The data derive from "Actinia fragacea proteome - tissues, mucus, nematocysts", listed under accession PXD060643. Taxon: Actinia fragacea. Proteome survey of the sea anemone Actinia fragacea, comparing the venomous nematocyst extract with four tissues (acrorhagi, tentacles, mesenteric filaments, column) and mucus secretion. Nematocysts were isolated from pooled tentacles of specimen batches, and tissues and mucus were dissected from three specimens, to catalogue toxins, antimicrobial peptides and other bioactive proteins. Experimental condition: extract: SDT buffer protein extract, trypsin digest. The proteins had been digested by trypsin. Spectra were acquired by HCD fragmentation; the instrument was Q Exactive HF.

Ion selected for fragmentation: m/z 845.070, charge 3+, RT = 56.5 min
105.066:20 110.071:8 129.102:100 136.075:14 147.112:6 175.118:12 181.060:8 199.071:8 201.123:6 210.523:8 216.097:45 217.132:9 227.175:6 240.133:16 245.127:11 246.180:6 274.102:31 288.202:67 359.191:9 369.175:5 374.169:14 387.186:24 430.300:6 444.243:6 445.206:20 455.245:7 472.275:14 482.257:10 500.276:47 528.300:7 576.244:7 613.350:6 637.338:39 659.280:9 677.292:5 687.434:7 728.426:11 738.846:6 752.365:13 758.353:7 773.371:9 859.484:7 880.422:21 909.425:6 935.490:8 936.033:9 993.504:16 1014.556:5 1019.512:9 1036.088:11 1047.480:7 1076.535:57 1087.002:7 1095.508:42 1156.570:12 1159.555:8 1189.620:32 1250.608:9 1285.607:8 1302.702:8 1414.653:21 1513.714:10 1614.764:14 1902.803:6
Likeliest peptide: SQKPFEAMTVEEYLQDHPDLR, probability 99%
Modifications: none
Elemental formula: C111H169N29O37S
Theoretical neutral mass: 2532.1955 Da
From protein: ATP synthase subunit d, mitochondrial (LOC116302693, A0A6P8ILQ7)
Protein positions: 124-144
Residues whose order the peaks leave open: S1-Q2, P4-M8, P18-D19
Explained peaks:
* 288.202 = y2
* 500.276 = y4
* 216.097 = b2
* 1095.508 = y18(2+)
* 637.338 = y5
* 880.422 = y7
* 1414.653 = y11
* 445.206 = int. PFEA
* 993.504 = y8
* 374.169 = int. PFE
* 136.075 = imm. Y
* 1614.764 = y13
* 752.365 = y6
* 1156.570 = y9
* 175.118 = y1
* 245.127 = int. PF
* 1513.714 = y12
* 217.132 = int. PF-CO
* 773.371 = y19(3+)
* 1285.607 = y10
* 1159.555 = y19(2+)
* 110.071 = imm. H
* 199.071 = b2-NH3
* 576.244 = int. PFEAM
* 1087.002 = y18-NH3(2+)
* 201.123 = int. TV
* 677.292 = int. PFEAMT